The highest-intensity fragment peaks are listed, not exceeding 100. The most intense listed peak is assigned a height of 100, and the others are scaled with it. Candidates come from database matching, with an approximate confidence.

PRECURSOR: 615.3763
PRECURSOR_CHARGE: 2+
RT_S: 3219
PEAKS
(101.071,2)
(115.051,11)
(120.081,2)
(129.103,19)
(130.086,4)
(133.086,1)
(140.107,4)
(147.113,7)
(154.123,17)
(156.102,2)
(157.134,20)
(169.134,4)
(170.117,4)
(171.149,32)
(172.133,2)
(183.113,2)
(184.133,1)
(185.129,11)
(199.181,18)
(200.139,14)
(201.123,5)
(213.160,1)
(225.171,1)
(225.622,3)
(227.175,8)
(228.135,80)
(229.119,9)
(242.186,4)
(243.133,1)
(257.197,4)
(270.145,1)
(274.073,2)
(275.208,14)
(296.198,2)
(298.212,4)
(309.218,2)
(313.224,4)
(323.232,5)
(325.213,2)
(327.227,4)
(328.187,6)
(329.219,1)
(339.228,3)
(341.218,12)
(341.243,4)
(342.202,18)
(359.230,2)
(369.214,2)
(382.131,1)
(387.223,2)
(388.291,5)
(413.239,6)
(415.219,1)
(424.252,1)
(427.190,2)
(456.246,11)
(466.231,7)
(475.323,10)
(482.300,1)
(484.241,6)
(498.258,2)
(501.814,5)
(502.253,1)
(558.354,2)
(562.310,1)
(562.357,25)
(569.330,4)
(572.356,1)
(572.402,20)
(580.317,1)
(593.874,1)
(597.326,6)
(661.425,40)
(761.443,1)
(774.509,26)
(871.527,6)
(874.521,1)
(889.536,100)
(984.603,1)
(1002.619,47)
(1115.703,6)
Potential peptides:
#1 [Carbamyl]-ALIDIVSSLKK, very likely, 85%
Modified residues: carbamylation on the N-terminus
Theoretical neutral mass: 1228.7391 Da
Precursor error: -0.8 ppm
Matched intensity: 72%
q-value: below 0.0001
Source protein: Acyl-CoA 6-desaturase (Fads2, Q9Z0R9)
Protein's organism: Mus musculus
Precursor neutral mass: 1228.738 Da
Residues whose order the peaks leave open: none
Peak annotations:
889.536 → y8
228.135 → b2
1002.619 → y9
661.425 → y6
774.509 → y7
562.357 → y5
129.103 → y1-H2O
342.202 → internal-LID
199.181 → internal-LI-CO
275.208 → y2
200.139 → a2
341.218 → b3
115.051 → b1
456.246 → b4
475.323 → y4
229.119 → internal-ID
227.175 → internal-LI
147.113 → y1
328.187 → internal-DIV
871.527 → y8-H2O
1115.703 → y10
388.291 → y3
201.123 → internal-SL
501.814 → y9 2+
257.197 → y2-H2O
242.186 → internal-LK
569.330 → b5
313.224 → a3
130.086 → y1-NH3
558.354 → y10 2+
387.223 → internal-IVSS
183.113 → internal-SL-H2O
213.160 → internal-IV
984.603 → y9-H2O
329.219 → internal-SLK
415.219 → internal-DIVS

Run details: Organism of origin: Mus musculus. Experimental condition: strain: NIH3T3; material: cell lysate; extract: biotinylated 20(S)-hydroxycholesterol probe pulldown. Digestion enzyme: trypsin. Fragmentation | HCD.